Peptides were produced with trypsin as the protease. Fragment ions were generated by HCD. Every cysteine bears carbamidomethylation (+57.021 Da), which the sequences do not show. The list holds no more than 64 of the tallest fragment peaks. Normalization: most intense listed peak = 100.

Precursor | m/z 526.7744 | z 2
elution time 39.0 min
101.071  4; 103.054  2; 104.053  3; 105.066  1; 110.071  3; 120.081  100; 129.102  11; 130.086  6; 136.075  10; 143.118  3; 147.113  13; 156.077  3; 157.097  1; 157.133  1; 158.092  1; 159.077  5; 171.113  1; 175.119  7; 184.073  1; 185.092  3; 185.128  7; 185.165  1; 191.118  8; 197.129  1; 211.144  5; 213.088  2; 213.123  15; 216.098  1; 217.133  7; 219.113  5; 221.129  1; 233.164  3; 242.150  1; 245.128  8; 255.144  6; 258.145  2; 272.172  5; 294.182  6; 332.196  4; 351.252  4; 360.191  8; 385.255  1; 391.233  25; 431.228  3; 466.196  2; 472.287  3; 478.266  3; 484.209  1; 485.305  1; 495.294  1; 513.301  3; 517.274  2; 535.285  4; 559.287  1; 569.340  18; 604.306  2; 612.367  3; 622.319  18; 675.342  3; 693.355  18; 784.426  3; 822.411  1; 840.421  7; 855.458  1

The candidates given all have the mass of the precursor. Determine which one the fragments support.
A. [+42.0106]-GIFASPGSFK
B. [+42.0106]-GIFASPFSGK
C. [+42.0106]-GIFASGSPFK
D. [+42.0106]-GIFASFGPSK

[+42.0106]-GIFASGSPFK, candidate C. Count of matched b and y ions: 9 for A, 8 for B, 11 for C and 8 for D.

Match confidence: high, 99%
What each peak is: 120.081 [F immonium], 391.233 [y3], 622.319 [y6], 693.355 [y7], 213.123 [b2], 147.113 [y1], 129.102 [y1-H2O], 360.191 [b3], 191.118 [int(FA-CO)], 245.128 [int(PF)], 840.421 [y8], 185.128 [a2], 217.133 [int(PF-CO)], 294.182 [y2], 130.086 [y1-NH3], 219.113 [int(FA)], 159.077 [int(AS)], 535.285 [y5], 332.196 [a3], 675.342 [y7-H2O], 478.266 [y4], 431.228 [b4], 185.092 [int(SP)], 517.274 [y5-H2O], 604.306 [y6-H2O], 822.411 [y8-H2O], 157.097 [int(SP-CO)], 216.098 [int(ASG)]